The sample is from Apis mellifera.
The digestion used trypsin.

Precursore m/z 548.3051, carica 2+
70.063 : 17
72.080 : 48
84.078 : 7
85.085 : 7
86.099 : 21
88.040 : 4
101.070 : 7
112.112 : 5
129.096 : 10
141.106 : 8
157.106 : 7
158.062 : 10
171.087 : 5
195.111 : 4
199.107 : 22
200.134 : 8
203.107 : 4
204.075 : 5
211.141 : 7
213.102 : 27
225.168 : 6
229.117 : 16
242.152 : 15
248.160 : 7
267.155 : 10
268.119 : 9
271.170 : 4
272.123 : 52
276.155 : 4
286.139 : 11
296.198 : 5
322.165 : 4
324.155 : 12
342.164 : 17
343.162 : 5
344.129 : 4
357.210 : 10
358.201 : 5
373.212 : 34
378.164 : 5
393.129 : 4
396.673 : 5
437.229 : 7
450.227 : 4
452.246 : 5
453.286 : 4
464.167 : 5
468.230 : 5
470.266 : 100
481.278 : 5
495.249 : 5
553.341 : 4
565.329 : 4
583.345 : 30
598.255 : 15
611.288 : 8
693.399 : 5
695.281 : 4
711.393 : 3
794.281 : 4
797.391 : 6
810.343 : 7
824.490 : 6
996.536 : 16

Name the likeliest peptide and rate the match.
VGDLQLPPEK
Match confidence: 99%

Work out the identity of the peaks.
70.063	imm P
72.080	imm V
84.078	imm K-NH3
86.099	imm L/I
88.040	imm D
101.070	imm Q
195.111	int. PP
211.141	int. LP
229.117	int. DL
242.152	int. LQ
272.123	b3
276.155	y2
286.139	int. GDL
324.155	int. PPE
373.212	y3
452.246	y4-H2O
470.266	y4
495.249	b5-H2O
565.329	y5-H2O
583.345	y5
693.399	y6-H2O
711.393	y6
824.490	y7
996.536	y9

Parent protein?
Mitochondrial 2-oxoglutarate/malate carrier protein-like (LOC413294, A0A7M7MTR5), residues 98 to 107.

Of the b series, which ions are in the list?
b3.

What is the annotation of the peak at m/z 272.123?
The peak at m/z 272.123 comes from b3, that is, the first 3 residues (VGD), charge 1+.